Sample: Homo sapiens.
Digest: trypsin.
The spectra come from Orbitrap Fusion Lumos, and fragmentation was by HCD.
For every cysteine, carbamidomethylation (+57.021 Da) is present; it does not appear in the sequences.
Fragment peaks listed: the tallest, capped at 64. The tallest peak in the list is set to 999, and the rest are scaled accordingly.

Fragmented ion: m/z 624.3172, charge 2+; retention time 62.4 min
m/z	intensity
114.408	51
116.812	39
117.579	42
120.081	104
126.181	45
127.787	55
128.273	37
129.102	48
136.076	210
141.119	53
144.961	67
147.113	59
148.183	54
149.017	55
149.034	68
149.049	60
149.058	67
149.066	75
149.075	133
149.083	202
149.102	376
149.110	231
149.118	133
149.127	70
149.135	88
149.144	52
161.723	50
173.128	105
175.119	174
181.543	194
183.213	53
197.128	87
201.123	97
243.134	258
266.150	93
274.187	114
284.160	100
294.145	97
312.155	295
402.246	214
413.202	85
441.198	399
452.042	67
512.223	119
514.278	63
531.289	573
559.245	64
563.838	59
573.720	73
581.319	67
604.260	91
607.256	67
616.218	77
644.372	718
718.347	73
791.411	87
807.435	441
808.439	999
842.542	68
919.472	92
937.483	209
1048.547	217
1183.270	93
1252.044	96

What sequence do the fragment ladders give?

The precursor's neutral mass is 1246.620 Da, given m/z 624.3172 and charge 2+.

Start at 19.018 (water plus a proton) and follow the y series from the C-terminus:
y1 175.119: +156.101 = R
y2 274.187: +99.068 = V
y3 402.246: +128.059 = Q
y4 531.289: +129.043 = E
y5 644.372: +113.083 = L/I
y6 807.435: +163.063 = Y
End of the y ladder to MH+: 440.19 = a gap (residues unknown)

b series, read from the N-terminus, starting from a proton (1.007):
b 312.155: +311.148 = a gap (residues unknown)
b 441.198: +129.043 = E
b 604.260: +163.062 = Y

What the steps support is {311.148}EYLEQVR; they leave the rest open. I and L are not distinguished.

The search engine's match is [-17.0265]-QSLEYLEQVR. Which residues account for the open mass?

The gap of 311.148 is [-17.0265]-QSL, calculated 311.148.
Its calculated mass is 1246.619 Da, and the precursor gives 1246.620.

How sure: very high, 99%
Peak annotations:
  136.076 imm. Y
  175.119 y1
  274.187 y2
  284.160 a3
  294.145 b3-H2O
  312.155 b3
  402.246 y3
  413.202 a4
  441.198 b4
  531.289 y4
  604.260 b5
  644.372 y5
  807.435 y6